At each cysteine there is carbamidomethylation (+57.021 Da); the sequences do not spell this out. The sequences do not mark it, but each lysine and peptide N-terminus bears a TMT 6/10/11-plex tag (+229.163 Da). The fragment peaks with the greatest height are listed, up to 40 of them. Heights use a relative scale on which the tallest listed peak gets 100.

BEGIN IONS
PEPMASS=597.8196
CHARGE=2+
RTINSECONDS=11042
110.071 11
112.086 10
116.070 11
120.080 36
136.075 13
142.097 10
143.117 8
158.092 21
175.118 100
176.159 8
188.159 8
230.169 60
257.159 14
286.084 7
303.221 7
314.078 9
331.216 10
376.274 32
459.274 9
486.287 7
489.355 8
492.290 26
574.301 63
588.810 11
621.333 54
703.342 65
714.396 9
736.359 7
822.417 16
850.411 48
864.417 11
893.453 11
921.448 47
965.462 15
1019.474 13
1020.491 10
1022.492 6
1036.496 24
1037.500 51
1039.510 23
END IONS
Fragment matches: 175.12 [y1], 492.29 [y4], 621.33 [y5], 736.36 [y6], 864.42 [y7], 331.22 [b1], 459.27 [b2], 574.30 [b3], 703.34 [b4], 850.41 [b5], 921.45 [b6], 158.09 [y1-NH3], 257.16 [y2-NH3], 303.22 [a1], 822.42 [a5], 893.45 [a6], 588.81 [precursor-H2O 2+], 112.09 [imm(R-NH3)], 120.08 [imm(F)], 230.17 [tag ion]
Best match: TQDEFAVR
Estimated probability: 99%
Next best: none close
Theoretical neutral mass: 1193.6243 Da
Error: +0.3 ppm
Explained intensity: 69%
Backbone bonds with an ion: 7 of 7
Source protein: acetyl-CoA C-acyltransferase (CHLRE_17g723650v5, A8J6J6)
Residues: 210-217

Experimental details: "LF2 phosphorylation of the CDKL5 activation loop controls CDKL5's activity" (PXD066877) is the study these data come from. The material is from Chlamydomonas reinhardtii. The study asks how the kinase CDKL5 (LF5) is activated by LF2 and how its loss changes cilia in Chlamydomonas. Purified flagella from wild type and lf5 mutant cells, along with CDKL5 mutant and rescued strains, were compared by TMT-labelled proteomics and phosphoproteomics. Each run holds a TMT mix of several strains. Sample conditions: method: TMT 6-plex, Q Exactive Plus. Enzymatic digestion was performed using trypsin. Fragmented by HCD.